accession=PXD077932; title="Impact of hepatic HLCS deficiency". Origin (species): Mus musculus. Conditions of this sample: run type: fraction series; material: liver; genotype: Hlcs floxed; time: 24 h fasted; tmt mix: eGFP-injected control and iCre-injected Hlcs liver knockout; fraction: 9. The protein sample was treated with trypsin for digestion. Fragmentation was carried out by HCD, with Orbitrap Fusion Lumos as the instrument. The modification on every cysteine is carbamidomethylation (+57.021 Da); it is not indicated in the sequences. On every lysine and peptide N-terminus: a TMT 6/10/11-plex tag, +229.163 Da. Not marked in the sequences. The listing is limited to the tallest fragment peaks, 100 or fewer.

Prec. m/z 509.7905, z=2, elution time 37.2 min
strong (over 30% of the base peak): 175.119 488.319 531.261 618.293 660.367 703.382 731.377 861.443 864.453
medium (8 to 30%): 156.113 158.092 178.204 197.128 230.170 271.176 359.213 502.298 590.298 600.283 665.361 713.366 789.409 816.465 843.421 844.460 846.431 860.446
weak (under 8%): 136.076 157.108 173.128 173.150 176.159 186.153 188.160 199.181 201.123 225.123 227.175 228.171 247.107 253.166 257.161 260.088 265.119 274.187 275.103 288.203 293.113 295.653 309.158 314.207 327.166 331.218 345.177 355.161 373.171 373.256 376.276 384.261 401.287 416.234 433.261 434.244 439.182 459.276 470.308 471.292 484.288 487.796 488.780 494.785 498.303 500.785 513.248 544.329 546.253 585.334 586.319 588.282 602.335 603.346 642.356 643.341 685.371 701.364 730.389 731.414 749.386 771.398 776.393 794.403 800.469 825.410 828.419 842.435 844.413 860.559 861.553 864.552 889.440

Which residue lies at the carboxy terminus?
That is arginine (R).

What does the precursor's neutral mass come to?
Evaluating 2 × (m/z − 1.00728) gives 1017.566 Da.

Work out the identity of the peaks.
{"157.108": "y1-H2O", "158.092": "y1-NH3", "173.128": "int SL-CO", "175.119": "y1", "199.181": "int LL-CO", "201.123": "int SL", "227.175": "int LL", "230.170": "intact tag", "260.088": "int GDS", "271.176": "y2-NH3", "288.203": "y2", "314.207": "int SLL", "331.218": "a1", "359.213": "b1", "373.171": "int GDSL", "384.261": "y3-NH3", "401.287": "y3", "416.234": "b2", "470.308": "y4-H2O", "471.292": "y4-NH3", "488.319": "y4", "500.785": "precursor-H2O++", "513.248": "b3-H2O", "531.261": "b3", "585.334": "y5-H2O", "586.319": "y5-NH3", "590.298": "a4", "600.283": "b4-H2O", "603.346": "y5", "618.293": "b4", "642.356": "y6-H2O", "643.341": "y6-NH3", "660.367": "y6", "703.382": "a5", "713.366": "b5-H2O", "731.377": "b5", "816.465": "a6", "844.460": "b6"}

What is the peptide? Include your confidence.
EGDSLLR (confidence 0.99)

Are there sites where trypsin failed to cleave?
Count: 0.

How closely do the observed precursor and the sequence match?
+0.7 ppm, based on a calculated m/z of 509.7902.

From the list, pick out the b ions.
b1, b2, b3, b4, b5 and b6.

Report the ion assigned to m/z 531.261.
At m/z 531.261 the ion is b3, which denotes the first 3 residues (EGD), charge 1+.